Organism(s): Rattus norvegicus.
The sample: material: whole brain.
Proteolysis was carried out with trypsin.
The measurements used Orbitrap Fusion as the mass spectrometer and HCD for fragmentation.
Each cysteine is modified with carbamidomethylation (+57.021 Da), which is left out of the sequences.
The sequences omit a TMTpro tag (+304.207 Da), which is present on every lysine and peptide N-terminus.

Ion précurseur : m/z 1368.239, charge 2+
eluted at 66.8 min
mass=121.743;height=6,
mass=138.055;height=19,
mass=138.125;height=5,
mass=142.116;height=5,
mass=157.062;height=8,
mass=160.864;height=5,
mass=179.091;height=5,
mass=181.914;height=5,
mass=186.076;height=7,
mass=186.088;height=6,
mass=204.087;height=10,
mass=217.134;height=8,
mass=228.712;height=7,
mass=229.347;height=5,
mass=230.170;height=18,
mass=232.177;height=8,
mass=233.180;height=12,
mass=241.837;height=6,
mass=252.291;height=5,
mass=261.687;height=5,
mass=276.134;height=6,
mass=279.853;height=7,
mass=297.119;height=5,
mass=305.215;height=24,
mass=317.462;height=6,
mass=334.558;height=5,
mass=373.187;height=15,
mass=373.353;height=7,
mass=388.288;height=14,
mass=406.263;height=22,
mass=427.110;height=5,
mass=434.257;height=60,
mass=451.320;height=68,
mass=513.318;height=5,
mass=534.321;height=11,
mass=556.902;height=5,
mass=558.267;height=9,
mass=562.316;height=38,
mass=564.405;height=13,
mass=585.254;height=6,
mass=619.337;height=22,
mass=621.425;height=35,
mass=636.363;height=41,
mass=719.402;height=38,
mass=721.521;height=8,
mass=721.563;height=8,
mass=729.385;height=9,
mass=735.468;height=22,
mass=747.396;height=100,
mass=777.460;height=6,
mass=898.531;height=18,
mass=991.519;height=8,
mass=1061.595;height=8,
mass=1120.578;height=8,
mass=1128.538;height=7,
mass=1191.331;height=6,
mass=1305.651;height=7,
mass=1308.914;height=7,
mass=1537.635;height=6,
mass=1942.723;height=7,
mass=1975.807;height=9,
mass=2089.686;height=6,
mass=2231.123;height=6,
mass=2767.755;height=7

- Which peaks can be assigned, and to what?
  y1 +K 451.320
y2 +L 564.405
y3 +G 621.425
y4 +N 735.468
y5 +Y 898.531
y6 +Y 1061.595
b1 +E 434.257
b2 +Q 562.316
b3 +G 619.337
b4 +Q 747.396
b6 +PF 991.519
b4-18 729.385
a1 406.263
a2 534.321
a4 719.402
QG internal 186.088
FQ internal 276.134
QPF internal 373.187
PFQGQ internal 558.267
whole tag 305.215

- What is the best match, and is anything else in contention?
  EQGQPFQGQLSGLYYNGLK
Confidence: 99%
Alternatives: none

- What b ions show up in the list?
  b1, b2, b3, b4 and b6.

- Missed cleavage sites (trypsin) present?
  Missed cleavages: none.

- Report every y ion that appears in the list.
  y1, y2, y3, y4, y5 and y6.